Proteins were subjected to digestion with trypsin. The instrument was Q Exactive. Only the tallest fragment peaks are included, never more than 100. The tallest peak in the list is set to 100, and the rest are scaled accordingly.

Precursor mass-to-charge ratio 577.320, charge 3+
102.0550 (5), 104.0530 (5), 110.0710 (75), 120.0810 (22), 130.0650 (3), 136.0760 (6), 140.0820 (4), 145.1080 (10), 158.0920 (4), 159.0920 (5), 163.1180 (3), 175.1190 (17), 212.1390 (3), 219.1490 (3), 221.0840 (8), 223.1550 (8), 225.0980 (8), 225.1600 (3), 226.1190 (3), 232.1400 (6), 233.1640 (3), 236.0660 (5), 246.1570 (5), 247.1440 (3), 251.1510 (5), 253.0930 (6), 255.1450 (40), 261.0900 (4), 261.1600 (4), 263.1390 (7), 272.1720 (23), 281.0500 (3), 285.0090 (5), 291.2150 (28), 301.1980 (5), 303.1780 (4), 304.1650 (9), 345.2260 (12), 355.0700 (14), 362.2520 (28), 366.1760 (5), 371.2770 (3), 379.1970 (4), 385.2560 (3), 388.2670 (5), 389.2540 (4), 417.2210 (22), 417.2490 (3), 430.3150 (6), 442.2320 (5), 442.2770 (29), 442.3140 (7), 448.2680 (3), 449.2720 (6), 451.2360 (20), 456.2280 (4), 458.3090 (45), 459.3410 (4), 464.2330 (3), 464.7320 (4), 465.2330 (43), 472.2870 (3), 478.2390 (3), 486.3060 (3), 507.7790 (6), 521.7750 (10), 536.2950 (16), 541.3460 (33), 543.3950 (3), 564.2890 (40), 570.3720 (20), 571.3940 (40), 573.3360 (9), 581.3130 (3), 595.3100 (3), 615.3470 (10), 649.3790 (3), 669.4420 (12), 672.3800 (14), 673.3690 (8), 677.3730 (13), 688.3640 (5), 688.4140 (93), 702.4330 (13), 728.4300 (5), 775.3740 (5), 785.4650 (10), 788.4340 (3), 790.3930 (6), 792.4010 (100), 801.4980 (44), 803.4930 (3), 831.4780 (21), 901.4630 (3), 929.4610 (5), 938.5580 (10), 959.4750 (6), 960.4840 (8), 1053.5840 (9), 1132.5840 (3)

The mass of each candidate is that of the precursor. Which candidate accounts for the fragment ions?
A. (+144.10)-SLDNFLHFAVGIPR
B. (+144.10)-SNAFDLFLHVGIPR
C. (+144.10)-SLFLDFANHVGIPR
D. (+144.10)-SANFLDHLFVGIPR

Answer D: (+144.10)-SANFLDHLFVGIPR.

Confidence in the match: 99%
Peaks accounted for: 110.0710 = H immonium, 120.0810 = F immonium, 145.1080 = whole tag, 158.0920 = y1-NH3, 175.1190 = y1, 219.1490 = FV-CO internal, 223.1550 = HL-CO internal, 225.0980 = DH-CO internal, 232.1400 = b1, 233.1640 = FL-CO internal, 247.1440 = FV internal, 251.1510 = HL internal, 253.0930 = DH internal, 255.1450 = y2-NH3, 261.1600 = FL internal, 272.1720 = y2, 303.1780 = b2, 304.1650 = FVG internal, 366.1760 = LDH internal, 385.2560 = y3, 417.2210 = b3, 417.2490 = LFVG internal, 442.2770 = y4, 456.2280 = b7-H2O(2+), 465.2330 = b7(2+), 521.7750 = b8(2+), 536.2950 = a4, 541.3460 = y5, 564.2890 = b4, 595.3100 = b9(2+), 649.3790 = a5, 677.3730 = b5, 688.4140 = y6, 775.3740 = b6-NH3, 792.4010 = b6, 801.4980 = y7, 901.4630 = a7, 929.4610 = b7, 938.5580 = y8, 1053.5840 = y9